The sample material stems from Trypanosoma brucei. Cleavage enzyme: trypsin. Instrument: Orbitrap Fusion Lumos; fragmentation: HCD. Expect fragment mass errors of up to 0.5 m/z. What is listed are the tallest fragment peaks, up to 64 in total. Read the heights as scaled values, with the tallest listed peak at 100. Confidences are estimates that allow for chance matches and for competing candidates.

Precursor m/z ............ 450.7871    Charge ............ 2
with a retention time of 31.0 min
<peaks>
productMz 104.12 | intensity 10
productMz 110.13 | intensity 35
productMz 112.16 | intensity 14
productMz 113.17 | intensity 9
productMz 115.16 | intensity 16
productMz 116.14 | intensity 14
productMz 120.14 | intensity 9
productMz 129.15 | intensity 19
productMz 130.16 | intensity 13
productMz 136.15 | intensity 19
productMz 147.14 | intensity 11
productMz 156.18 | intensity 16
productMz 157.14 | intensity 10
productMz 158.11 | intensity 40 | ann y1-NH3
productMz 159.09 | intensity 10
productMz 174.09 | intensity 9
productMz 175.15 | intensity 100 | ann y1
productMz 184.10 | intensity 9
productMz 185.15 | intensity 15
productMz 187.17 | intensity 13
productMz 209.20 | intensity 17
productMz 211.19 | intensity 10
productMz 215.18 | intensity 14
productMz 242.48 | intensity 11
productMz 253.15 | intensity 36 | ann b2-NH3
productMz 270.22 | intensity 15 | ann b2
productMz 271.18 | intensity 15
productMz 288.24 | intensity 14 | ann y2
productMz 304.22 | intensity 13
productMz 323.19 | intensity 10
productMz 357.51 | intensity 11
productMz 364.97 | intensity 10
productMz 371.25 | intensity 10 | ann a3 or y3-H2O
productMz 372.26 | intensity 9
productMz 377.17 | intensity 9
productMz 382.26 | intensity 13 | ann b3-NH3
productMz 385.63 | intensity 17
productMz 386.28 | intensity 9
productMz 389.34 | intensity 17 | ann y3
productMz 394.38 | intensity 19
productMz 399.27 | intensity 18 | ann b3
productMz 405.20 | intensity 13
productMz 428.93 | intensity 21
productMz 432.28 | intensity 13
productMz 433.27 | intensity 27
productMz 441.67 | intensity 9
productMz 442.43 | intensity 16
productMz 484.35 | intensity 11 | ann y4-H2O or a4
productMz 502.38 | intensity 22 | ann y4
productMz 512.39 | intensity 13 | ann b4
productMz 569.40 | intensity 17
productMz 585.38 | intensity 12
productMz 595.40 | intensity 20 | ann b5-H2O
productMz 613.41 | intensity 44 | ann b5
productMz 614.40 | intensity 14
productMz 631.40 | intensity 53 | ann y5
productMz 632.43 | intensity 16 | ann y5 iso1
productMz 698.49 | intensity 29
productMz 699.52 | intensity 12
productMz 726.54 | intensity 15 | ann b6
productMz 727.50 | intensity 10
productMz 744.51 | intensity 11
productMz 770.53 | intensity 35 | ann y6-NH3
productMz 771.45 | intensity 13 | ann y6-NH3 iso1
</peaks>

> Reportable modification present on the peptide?
Nope.

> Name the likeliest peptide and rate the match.
IREITLR
ID confidence: very strong, 99%

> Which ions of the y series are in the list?
y1, y2, y3, y4 and y5.

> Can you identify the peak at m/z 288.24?
That's y2 at m/z 288.24, in other words the last 2 residues (LR), charge 1+.

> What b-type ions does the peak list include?
b2, b3, b4, b5 and b6.